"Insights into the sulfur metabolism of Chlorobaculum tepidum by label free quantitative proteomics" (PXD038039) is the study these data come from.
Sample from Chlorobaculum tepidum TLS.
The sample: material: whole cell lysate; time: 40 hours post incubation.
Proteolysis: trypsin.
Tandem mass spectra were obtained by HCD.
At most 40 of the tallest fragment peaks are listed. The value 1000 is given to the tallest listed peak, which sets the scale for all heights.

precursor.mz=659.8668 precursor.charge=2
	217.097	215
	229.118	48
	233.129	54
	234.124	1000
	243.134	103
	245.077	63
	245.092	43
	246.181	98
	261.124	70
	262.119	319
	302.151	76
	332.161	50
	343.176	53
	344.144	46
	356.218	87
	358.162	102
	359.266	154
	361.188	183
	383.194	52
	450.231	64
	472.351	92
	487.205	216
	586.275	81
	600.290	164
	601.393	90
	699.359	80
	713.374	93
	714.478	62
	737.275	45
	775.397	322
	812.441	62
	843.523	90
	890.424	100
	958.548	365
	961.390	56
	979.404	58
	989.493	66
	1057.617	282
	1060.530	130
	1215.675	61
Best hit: NFVDEIEILVK (0.99)
Formula: C61H99N13O19; Theoretical neutral mass: 1317.7180 Da; Precursor error: +0.8 ppm; Intensity explained: 64%; Cleavages seen: 8 of 10; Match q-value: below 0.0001; Residues whose order the peaks leave open: N1-F2, V10-K11
Annotation: a2 at 234.12, internal EI at 243.13, internal DE at 245.08, b2-NH3 at 245.09, y2 at 246.18, b2 at 262.12, b3-H2O at 343.18, internal VDE at 344.14, internal IEI at 356.22, internal DEI at 358.16, y3 at 359.27, b3 at 361.19, y4 at 472.35, internal DEIE at 487.21, y5 at 601.39, y6 at 714.48, y7 at 843.52, y8 at 958.55, y9 at 1057.62